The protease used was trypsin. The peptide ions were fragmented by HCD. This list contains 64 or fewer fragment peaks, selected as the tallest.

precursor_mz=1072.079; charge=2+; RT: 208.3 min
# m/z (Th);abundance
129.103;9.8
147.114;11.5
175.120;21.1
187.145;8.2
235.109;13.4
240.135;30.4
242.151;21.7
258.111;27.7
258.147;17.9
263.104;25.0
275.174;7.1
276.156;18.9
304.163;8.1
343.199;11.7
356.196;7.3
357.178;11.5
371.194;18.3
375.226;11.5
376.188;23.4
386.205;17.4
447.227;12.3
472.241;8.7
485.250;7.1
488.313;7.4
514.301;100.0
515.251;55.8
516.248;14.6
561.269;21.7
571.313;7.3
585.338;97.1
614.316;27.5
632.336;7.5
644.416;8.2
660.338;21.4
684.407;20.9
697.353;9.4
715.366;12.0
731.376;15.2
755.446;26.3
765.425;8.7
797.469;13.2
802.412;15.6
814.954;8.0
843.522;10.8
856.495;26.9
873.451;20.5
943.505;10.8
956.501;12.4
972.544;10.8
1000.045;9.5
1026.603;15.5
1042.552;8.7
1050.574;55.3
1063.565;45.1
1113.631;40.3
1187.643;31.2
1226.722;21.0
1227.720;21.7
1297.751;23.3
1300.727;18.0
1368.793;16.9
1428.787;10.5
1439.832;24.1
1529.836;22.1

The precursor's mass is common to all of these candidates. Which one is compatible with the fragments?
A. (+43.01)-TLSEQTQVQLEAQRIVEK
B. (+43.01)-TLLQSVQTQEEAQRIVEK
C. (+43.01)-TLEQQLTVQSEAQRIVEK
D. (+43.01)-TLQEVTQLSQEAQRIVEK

Answer: D
Number of matched b and y ions: 9 for A, 10 for B, 13 for C and 20 for D.

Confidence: very strong
Ion assignments: y1 147.114, y2 276.156, y3 375.226, y4 488.313, y5 644.416, y8 972.544, y10 1187.643, y11 1300.727, y12 1428.787, y13 1529.836, y13++ 765.425, y14++ 814.954, y16++ 943.505, y17++ 1000.045, b2 258.147, b3 386.205, b4 515.251, b5 614.316, b6 715.366, b8 956.501, y1-H2O 129.103, y6-NH3 755.446, b2-H2O 240.135, b6-H2O 697.353, parent-NH3++ 1063.565, internal TQL 343.199, internal QEV 357.178, internal LQE 371.194, internal EAQR 485.250